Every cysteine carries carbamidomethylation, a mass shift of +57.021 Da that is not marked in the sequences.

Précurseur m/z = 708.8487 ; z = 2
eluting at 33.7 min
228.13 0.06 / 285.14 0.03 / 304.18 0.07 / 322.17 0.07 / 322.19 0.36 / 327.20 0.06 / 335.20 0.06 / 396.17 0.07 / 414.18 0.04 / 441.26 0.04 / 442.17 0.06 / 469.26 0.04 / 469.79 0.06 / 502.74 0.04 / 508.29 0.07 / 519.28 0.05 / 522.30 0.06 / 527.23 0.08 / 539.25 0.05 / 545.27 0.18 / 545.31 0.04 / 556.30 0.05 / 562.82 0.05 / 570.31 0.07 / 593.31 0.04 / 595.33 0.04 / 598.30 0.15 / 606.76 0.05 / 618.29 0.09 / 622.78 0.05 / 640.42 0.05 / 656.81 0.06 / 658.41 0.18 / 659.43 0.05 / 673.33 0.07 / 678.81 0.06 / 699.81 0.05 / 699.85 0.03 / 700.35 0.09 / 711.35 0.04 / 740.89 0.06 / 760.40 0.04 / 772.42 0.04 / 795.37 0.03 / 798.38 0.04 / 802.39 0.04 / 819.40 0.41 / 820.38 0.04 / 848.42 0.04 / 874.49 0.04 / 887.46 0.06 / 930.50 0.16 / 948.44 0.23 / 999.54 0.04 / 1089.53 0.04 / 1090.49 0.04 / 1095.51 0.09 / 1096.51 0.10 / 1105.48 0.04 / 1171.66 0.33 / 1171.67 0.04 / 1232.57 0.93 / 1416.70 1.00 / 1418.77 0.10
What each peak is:
y5 593.31
y7 +PE 819.40
y8 +E 948.44
y9 +F 1095.51
y10 +H 1232.57
y11^2 +L 673.33
b3 +ALH 322.19
b4 +F 469.26
b5 +E 598.30
y9-H2O^2 539.25
b3-H2O 304.18
a4 441.26
p-H2O^2 699.85
p-NH3^2 700.35
p 1416.70
internal-HFE-H2O 396.17
internal-HFE 414.18
y9 isotope 1096.51
ID: ALHFEPEEFAAR (confidence 99%)
Modified residues: none
Calculated mass: 1415.6834 Da
Backbone bonds with an ion: 6 of 11
Organism: Brucella abortus
Observed mass: 1415.683 Da
Residues the ladder does not order: P6-E7, E8-R12

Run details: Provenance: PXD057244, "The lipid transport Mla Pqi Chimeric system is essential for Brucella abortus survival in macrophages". Derived from Brucella abortus. Cells lysed with DDM buffer and sonicated; avidin blocking; MpcA-StrepTag affinity purification on MagStrep XT beads; FASP tryptic digestion; LC-MS/MS on a timsTOF Pro. Experimental condition: material: cell lysate; extract: Strep-tag affinity pull-down of MpcA (MagStrep XT beads). Digestion was done with trypsin. Instrument of acquisition: timsTOF Pro.